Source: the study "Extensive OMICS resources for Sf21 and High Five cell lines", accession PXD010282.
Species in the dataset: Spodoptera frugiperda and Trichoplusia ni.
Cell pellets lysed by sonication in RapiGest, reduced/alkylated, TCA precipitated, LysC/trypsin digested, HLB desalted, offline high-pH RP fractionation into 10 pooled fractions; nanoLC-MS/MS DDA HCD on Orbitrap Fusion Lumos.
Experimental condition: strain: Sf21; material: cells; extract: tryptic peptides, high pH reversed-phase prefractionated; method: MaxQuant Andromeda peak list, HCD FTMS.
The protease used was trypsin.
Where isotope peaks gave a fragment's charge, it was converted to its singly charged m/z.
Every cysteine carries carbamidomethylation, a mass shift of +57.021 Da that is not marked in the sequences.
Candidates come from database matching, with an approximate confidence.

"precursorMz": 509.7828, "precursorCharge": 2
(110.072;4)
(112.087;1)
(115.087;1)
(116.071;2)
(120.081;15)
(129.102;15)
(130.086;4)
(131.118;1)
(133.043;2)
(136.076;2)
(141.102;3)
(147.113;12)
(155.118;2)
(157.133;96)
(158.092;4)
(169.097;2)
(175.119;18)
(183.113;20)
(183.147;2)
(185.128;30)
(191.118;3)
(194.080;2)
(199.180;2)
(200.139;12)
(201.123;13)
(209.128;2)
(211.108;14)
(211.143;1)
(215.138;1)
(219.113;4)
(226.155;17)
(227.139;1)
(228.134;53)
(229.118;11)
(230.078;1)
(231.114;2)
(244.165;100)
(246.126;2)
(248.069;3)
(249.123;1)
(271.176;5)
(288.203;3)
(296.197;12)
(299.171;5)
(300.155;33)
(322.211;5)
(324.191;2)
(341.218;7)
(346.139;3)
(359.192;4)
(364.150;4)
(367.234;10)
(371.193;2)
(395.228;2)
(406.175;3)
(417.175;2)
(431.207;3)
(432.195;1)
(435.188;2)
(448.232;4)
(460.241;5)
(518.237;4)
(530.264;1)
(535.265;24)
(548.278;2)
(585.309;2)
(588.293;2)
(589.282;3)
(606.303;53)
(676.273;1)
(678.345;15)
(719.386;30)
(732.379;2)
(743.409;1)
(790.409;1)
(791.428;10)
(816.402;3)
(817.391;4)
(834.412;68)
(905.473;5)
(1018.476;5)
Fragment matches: 120.081: imm(F), 129.102: y1-H2O, 130.086: y1-NH3, 147.113: y1, 200.139: a2, 211.108: b2-NH3, 226.155: y2-H2O, 227.139: y2-NH3, 228.134: b2, 244.165: y2, 299.171: internal NLA, 324.191: b3-NH3, 341.218: b3, 346.139: internal FTD-H2O, 359.192: y3, 364.150: internal FTD, 395.228: b4-NH3, 435.188: internal AFTD, 460.241: y4, 678.345: y6, 791.428: y7, 905.473: y8
Match: LNLAFTDPK, 0.99
Monoisotopic mass: 1017.5495 Da
Matched intensity: 37%
Bonds covered: 7 of 8
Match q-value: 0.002
Observed mass: 1017.551 Da
Order not fixed by the main ion series: A4-F5